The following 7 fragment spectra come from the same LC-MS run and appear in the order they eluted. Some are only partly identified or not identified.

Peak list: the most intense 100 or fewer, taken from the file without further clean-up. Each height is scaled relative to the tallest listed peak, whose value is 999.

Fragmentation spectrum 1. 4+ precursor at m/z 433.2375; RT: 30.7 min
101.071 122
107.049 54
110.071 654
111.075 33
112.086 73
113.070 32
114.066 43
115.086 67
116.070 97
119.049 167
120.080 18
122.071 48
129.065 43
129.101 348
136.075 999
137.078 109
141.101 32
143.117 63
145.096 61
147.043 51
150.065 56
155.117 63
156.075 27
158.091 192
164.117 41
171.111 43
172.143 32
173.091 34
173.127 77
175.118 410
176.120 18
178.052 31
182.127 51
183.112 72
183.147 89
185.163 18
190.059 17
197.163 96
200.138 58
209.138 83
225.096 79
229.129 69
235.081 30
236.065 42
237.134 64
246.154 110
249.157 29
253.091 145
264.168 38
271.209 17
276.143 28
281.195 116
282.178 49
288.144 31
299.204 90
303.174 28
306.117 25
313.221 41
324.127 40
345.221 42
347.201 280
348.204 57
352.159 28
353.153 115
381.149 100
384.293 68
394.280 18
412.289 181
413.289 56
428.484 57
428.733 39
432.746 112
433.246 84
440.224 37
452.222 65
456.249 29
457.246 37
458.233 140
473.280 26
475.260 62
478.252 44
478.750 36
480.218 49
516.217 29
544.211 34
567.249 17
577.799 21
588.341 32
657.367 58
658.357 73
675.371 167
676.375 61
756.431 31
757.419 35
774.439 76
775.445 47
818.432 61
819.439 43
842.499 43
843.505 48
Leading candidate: KAVLYGADHVSLQTAR selected as M+1
Est. probability: 0.99
Formula: C76H125N23O23
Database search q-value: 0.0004
Species: Streptomyces coelicolor
Measured neutral mass: 1728.921 Da (M+1 peak)
Assignments: 175.118 = y1 | 246.154 = y2 | 347.201 = y3 | 475.260 = y4 | 588.341 = y5 | 675.371 = y6 | 774.439 = y7 | 456.249 = y8^2+ | 577.799 = y11^2+ | 200.138 = b2 | 299.204 = b3 | 412.289 = b4 | 818.432 = b8 | 478.252 = b9^2+ | 158.091 = y1-17 | 229.129 = y2-17 | 457.246 = y4-18 | 458.233 = y4-17 | 657.367 = y6-18 | 756.431 = y7-18 | 757.419 = y7-17 | 182.127 = b2-18 | 183.112 = b2-17 | 281.195 = b3-18 | 282.178 = b3-17 | 141.101 = b3-18^2+ | 394.280 = b4-18 | 172.143 = a2 | 271.209 = a3 | 384.293 = a4 | 428.484 = p-18^4+ | 428.733 = p-17^4+ | 129.065 = int GA | 143.117 = int AV-28 | 145.096 = int TA-28 | 171.111 = int AV | 173.091 = int TA | 209.138 = int HV-28 | 225.096 = int DH-28 | 237.134 = int HV | 253.091 = int DH | 324.127 = int ADH | 352.159 = int DHV | 381.149 = int GADH | 101.071 = immonium Q | 110.071 = immonium H | 112.086 = immonium R-17 | 136.075 = immonium Y | 111.075 = immonium H isotope | 137.078 = immonium Y isotope | 176.120 = y1 isotope | 348.204 = y3 isotope | 413.289 = b4 isotope | 478.750 = b9^2+ isotope | 676.375 = y6 isotope | 775.445 = y7 isotope | 819.439 = b8 isotope

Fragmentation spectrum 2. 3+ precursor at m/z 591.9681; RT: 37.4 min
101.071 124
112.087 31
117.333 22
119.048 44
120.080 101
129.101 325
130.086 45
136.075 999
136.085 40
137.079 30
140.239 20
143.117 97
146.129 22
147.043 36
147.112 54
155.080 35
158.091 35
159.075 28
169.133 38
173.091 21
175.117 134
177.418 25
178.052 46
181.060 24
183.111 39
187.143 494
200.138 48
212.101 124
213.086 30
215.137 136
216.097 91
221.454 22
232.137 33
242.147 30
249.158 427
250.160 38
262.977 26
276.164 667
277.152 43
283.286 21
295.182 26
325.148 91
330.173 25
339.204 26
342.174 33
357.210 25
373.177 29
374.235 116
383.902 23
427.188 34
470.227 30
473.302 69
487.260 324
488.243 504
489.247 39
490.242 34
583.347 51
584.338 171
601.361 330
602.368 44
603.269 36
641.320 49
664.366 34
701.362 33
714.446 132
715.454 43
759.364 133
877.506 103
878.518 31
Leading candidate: TLSQQTLAATGVDPN(deam)TR
Est. probability: 0.70
Measured neutral mass: 1772.882 Da
Assignments: 175.117 = y1 | 276.164 = y2 | 488.243 = y4 | 603.269 = y5 | 759.364 = y7 | 215.137 = b2 | 158.091 = y1-17 | 373.177 = y3-18 | 641.320 = b6-18 | 187.143 = a2 | 357.210 = int TLAA | 101.071 = immonium Q | 112.087 = immonium R-17 | 489.247 = y4 isotope

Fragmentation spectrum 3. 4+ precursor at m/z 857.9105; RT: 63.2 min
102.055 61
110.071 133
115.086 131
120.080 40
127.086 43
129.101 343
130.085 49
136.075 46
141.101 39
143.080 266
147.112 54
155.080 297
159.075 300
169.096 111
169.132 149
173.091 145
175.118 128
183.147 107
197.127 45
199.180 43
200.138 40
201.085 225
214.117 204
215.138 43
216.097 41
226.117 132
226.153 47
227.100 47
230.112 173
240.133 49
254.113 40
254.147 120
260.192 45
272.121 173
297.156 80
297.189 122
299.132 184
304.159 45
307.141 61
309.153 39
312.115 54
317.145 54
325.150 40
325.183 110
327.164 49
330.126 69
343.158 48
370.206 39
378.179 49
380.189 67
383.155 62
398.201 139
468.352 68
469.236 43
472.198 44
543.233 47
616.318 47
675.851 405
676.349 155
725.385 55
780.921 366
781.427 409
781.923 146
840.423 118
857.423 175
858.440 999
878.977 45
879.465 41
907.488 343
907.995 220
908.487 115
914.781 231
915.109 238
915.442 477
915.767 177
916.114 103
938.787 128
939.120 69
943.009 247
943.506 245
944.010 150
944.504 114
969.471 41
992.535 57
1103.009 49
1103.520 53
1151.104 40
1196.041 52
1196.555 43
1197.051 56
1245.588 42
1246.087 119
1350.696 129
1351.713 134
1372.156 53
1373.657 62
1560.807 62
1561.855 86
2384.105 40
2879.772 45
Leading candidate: AAAEEAAAPGVVGEHEGLVSEGDRVVTHYFAC(cam)K selected as M+2
Est. probability: 0.90
Formula: C148H228N42O50S
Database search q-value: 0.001
Species: Streptomyces coelicolor
Measured neutral mass: 3427.613 Da (M+2 peak)
Assignments: 147.112 = y1 | 307.141 = y2 | 378.179 = y3 | 969.471 = y17^2+ | 914.781 = y25^3+ | 143.080 = b2 | 214.117 = b3 | 343.158 = b4 | 472.198 = b5 | 543.233 = b6 | 129.101 = y1-18 | 130.085 = y1-17 | 325.150 = b4-18 | 2384.105 = b25-18 | 115.086 = a2 | 102.055 = immonium E | 110.071 = immonium H | 120.080 = immonium F | 136.075 = immonium Y | 915.109 = y25^3+ isotope | 915.442 = y25^3+ 2nd isotope

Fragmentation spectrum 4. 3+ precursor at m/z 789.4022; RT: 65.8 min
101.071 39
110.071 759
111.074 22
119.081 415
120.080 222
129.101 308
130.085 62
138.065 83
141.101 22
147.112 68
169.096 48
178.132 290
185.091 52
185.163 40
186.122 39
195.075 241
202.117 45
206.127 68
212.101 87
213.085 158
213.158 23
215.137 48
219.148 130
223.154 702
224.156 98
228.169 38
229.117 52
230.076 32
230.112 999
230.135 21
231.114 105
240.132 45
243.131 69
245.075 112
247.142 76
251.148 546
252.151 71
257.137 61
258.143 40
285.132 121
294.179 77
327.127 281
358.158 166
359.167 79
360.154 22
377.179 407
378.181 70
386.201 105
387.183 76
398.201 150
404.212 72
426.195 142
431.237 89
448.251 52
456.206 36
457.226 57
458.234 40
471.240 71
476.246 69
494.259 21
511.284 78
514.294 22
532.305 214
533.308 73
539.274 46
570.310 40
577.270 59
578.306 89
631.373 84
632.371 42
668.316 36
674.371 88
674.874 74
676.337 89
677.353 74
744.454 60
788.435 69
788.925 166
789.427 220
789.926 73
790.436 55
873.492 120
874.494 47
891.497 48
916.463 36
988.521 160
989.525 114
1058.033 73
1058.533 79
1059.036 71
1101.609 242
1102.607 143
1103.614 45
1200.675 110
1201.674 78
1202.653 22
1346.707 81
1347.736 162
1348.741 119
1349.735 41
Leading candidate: HLPDNVLETPDDKTIVFHFK selected as M+1
Est. probability: 0.90
Formula: C109H165N27O32
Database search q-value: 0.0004
Species: Streptomyces coelicolor
Measured neutral mass: 2365.185 Da (M+1 peak)
Assignments: 147.112 = y1 | 294.179 = y2 | 431.237 = y3 | 578.306 = y4 | 891.497 = y7 | 1346.707 = y11 | 1058.033 = y18^2+ | 251.148 = b2 | 577.270 = b5 | 676.337 = b6 | 129.101 = y1-18 | 130.085 = y1-17 | 873.492 = y7-18 | 223.154 = a2 | 327.127 = int PDN | 426.195 = int PDNV | 456.206 = int PDDK | 668.316 = int PDNVLE | 110.071 = immonium H | 120.080 = immonium F | 111.074 = immonium H isotope | 224.156 = a2 isotope | 252.151 = b2 isotope | 874.494 = y7-18 isotope | 1058.533 = y18^2+ isotope | 1059.036 = y18^2+ 2nd isotope

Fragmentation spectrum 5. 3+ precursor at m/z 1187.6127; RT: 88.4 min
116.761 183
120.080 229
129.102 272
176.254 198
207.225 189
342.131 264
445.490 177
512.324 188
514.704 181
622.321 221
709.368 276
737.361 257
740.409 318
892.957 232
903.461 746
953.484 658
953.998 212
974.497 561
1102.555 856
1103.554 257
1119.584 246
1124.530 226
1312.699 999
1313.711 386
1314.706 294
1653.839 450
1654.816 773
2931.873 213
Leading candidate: RAGIAAAEYAQKADFVELPEDPETLVVEQIER selected as M+3
Est. probability: 0.60
Measured neutral mass: 3559.816 Da (M+3 peak)
Assignments: 1312.699 = y11 | 903.461 = b9 | 974.497 = b10 | 1102.555 = b11 | 120.080 = immonium F | 1103.554 = b11 isotope | 1313.711 = y11 isotope | 1314.706 = y11 2nd isotope

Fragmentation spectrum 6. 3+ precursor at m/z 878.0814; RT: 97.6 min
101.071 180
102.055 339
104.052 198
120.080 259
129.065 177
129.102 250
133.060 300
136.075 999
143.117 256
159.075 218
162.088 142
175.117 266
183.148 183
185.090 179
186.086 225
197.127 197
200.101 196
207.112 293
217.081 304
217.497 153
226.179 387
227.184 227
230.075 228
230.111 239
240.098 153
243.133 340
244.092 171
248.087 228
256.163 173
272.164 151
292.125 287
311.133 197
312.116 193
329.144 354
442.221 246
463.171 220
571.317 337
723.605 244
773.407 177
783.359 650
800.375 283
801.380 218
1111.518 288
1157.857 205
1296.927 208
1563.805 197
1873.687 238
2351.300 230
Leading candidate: QAEITQEISEIVGGASALADANAGSDN selected as M+1
Est. probability: 0.90
Formula: C107H175N31O46
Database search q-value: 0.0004
Species: Streptomyces coelicolor
Measured neutral mass: 2631.222 Da (M+1 peak)
Assignments: 133.060 = y1 | 248.087 = y2 | 463.171 = y5 | 200.101 = b2 | 329.144 = b3 | 442.221 = b4 | 800.375 = b7 | 230.075 = y2-18 | 311.133 = b3-18 | 312.116 = b3-17 | 783.359 = b7-17 | 1111.518 = b10-18 | 101.071 = a1 | 186.086 = int GGA | 230.111 = int ASA | 256.163 = int ALA | 102.055 = immonium E | 801.380 = b7 isotope

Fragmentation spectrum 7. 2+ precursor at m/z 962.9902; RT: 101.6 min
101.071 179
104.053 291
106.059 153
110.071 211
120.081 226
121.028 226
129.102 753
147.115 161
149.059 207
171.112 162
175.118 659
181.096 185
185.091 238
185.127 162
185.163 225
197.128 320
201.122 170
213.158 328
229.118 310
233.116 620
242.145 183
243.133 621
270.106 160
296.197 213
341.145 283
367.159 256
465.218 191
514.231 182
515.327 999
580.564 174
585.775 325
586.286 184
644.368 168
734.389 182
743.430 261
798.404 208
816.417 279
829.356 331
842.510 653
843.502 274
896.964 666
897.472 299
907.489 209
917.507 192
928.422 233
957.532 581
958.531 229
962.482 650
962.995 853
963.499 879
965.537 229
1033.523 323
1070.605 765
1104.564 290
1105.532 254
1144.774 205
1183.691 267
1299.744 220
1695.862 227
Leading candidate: MPGPDQDLLDVLDLVQR selected as M+1
Est. probability: 0.99
Formula: C83H138N22O28S
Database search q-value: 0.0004
Species: Streptomyces coelicolor
Measured neutral mass: 1923.966 Da (M+1 peak)
Assignments: 175.118 = y1 | 515.327 = y4 | 743.430 = y6 | 842.510 = y7 | 957.532 = y8 | 1070.605 = y9 | 1183.691 = y10 | 1695.862 = y15 | 896.964 = y16^2+ | 962.482 = p^2+ | 270.106 = int GPD | 367.159 = int PGPD | 101.071 = immonium Q | 104.053 = immonium M | 897.472 = y16^2+ isotope | 958.531 = y8 isotope

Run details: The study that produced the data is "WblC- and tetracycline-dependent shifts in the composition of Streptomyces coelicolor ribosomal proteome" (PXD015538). The biological material was derived from Streptomyces coelicolor A3(2). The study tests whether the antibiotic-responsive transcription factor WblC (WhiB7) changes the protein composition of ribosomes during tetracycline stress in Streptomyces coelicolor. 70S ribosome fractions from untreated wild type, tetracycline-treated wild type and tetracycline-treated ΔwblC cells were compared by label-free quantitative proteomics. Sample conditions: strain: A3(2); material: 70S ribosome fraction; genotype: wild type; treatment: untreated. Protease used: trypsin. MS2 spectra: HCD, acquired on Q Exactive.